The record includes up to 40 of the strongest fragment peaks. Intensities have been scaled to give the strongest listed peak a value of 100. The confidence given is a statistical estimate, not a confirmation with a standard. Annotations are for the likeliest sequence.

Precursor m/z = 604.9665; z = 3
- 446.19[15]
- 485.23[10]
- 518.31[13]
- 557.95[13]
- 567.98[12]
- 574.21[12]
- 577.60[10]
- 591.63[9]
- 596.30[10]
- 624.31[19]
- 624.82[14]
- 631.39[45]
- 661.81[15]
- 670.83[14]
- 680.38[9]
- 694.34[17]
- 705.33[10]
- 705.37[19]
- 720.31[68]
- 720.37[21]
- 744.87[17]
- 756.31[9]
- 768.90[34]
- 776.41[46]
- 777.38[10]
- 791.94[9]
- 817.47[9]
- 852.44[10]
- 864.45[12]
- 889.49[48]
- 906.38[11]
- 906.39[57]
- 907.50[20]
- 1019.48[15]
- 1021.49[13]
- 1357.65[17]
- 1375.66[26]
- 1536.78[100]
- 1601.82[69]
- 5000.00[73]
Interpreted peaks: 624.31 b5, 631.39 int. PLHVAI, 705.37 b6-H2O, 720.31 y6, 720.37 y12++, 768.90 y13++, 776.41 b7-H2O, 889.49 b8-H2O, 906.39 y7, 907.50 b8, 1019.48 y8, 1536.78 y13
Best candidate: EFPLHVAIWNNDTEK 90%
Mods: none
Molecular formula: C83H121N21O25
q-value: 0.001
Stretches of unproven order: E1-F2, L4-H5, V6-A7, N10-K15

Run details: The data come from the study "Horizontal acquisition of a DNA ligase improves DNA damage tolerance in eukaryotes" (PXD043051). The sample material stems from Adineta vaga. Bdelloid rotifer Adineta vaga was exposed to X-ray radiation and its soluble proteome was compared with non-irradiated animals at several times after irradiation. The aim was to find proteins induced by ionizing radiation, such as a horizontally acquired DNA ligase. Sample conditions: material: whole animal soluble protein extract. Enzymatic digestion was performed using trypsin. Instrument for these spectra: timsTOF Pro.